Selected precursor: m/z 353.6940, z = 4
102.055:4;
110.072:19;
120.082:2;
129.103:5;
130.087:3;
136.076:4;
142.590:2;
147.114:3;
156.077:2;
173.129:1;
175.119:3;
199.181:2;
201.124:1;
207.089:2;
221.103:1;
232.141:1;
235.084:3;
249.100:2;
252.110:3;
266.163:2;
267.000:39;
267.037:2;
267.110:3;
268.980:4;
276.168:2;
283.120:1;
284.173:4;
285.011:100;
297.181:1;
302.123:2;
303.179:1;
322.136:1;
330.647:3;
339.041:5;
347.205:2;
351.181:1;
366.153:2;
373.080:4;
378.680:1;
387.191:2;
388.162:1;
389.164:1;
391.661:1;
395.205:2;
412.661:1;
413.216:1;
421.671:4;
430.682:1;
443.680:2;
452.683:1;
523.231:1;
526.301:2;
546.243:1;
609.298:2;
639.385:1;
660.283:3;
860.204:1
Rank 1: NHVN(+0.98)GHLLLEHK
Match confidence: 95%
Formula: C62H98N20O18 | Precursor error: +7.1 ppm | Explained intensity: 25% | Protein match: Uncharacterized hydrolase YOR131C (YOR131C, Q12486) | Protein positions: 182-193 | Taxon: Saccharomyces cerevisiae | Residues the ladder does not order: N1-H2, N4-G5
Labelled peaks:
- imm E, 102.055
- imm H, 110.072
- y1-18, 129.103
- y1-17, 130.087
- y2^2+, 142.590
- y1, 147.114
- b2-17, 235.084
- b2, 252.110
- y2-18, 266.163
- y2, 284.173
- y7^3+, 297.181
- b6-17^2+, 322.136
- b6^2+, 330.647
- b3, 351.181
- b7-17^2+, 378.680
- b7^2+, 387.191
- y3-18, 395.205
- y3, 413.216
- b5, 523.231
- y4, 526.301
- y5, 639.385
- b6, 660.283

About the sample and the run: Sampled organism(s): Saccharomyces cerevisiae. Sample details: material: mitochondria; genotype: fmp40 deletion; method: Orbitrap Exploris 480, DDA positive mode. Proteolysis was carried out with trypsin. Fragmentation technique: HCD.